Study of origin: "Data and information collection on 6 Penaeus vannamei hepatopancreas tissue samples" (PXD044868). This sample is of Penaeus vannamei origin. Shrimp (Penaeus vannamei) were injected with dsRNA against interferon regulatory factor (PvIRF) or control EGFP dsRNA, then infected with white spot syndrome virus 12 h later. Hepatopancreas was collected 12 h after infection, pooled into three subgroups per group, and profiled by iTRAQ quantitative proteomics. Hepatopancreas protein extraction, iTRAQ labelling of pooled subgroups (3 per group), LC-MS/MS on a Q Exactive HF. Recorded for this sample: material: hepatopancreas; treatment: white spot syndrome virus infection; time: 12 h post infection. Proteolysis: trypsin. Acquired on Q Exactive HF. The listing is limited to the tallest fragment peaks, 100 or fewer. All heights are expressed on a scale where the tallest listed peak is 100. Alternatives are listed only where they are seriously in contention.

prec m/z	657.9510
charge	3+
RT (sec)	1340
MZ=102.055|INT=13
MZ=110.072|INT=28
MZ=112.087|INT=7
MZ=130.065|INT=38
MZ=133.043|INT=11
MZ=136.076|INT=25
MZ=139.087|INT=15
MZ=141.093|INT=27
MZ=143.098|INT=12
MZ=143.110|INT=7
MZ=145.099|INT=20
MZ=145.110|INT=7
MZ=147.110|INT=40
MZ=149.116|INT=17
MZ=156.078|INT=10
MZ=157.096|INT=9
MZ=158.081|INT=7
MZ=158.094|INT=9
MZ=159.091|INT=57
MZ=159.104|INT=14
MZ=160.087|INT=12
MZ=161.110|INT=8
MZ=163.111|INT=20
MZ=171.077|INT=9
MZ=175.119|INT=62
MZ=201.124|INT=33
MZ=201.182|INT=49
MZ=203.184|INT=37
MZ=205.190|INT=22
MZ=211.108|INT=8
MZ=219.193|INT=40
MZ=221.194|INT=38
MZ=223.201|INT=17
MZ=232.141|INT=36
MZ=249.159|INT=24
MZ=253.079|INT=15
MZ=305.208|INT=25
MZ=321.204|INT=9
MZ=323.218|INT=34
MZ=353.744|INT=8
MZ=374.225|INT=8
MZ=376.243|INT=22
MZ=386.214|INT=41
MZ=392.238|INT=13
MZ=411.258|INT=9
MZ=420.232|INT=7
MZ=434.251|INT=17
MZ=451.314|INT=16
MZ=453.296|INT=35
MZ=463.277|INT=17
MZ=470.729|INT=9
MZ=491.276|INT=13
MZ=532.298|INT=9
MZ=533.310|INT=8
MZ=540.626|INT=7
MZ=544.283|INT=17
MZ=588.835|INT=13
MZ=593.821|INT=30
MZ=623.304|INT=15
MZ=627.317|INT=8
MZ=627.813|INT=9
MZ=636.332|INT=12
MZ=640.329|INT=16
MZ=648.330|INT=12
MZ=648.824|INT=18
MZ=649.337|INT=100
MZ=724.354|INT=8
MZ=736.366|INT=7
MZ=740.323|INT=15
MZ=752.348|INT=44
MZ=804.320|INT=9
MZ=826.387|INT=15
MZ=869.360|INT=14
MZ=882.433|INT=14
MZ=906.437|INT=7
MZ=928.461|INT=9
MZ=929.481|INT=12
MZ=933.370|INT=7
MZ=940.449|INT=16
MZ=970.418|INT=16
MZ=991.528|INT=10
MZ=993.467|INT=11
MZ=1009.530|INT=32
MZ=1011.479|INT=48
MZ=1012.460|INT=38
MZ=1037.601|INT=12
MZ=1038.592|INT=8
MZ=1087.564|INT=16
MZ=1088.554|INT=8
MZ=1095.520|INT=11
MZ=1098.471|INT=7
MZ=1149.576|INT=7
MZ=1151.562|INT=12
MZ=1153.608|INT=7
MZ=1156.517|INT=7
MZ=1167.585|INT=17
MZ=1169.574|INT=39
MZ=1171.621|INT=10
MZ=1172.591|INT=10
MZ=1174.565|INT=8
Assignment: [iTRAQ8plex]-SAC[Carbamidomethyl]EWTEGQC[Carbamidomethyl]HM[Oxidation]R
Estimated probability: 60%
Not ruled out: -
Peaks accounted for:
175.119 → y1
804.320 → y6
933.370 → y7
392.238 → b1
463.277 → b2
623.304 → b3
752.348 → b4
158.094 → y1-NH3
740.323 → y6-CH4SO
869.360 → y7-CH4SO
724.354 → a4
102.055 → immonium E
110.072 → immonium H
112.087 → immonium R-NH3
133.043 → immonium C(cam)
159.091 → immonium W
305.208 → tag ion